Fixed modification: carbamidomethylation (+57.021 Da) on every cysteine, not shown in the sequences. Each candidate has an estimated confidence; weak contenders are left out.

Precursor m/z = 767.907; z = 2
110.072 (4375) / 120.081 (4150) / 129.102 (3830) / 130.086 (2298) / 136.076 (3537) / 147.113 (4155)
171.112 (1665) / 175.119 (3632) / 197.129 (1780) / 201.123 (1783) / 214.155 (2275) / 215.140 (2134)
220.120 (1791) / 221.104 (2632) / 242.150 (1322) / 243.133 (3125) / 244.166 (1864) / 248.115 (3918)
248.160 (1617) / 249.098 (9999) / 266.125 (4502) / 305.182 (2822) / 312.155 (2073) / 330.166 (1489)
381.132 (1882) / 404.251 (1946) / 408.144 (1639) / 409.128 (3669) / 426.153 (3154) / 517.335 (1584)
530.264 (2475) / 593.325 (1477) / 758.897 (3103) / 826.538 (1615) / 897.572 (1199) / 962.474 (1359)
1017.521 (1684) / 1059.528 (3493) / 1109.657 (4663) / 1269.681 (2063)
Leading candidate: QHCPDAPVILVGTK 99%
Modifications: only the fixed ones
Formula: C67H111N19O20S
Theoretical neutral mass: 1533.7973 Da
Explained intensity: 60%
From protein: Rac-like GTPase (mig-2, G5EBV3)
Organism: Caenorhabditis elegans
Precursor neutral mass: 1533.799 Da
Residues the ladder does not order: Q1-H2, P4-D5, P7-I9
Interpreted peaks: 249.10 b2-NH3, 1109.66 y11, 266.13 b2, 110.07 immonium H, 147.11 y1, 248.12 b2-H2O, 129.10 y1-H2O, 409.13 b3-NH3, 426.15 b3, 758.90 precursor-H2O^2, 305.18 y3, 130.09 y1-NH3, 1269.68 y12, 404.25 y4, 197.13 internal PV, 408.14 b3-H2O, 248.16 y2, 826.54 y8, 517.34 y5, 593.33 internal PDAPVI, 897.57 y9

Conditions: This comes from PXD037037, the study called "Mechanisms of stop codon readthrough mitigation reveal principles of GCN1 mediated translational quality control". The study's record names Caenorhabditis elegans and Homo sapiens. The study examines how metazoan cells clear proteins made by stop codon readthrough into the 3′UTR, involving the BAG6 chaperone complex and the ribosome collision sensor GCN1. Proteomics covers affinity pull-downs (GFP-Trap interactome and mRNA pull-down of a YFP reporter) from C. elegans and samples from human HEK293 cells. Enzymatic digestion was performed using trypsin. MS/MS on Q Exactive HF, fragmentation by HCD.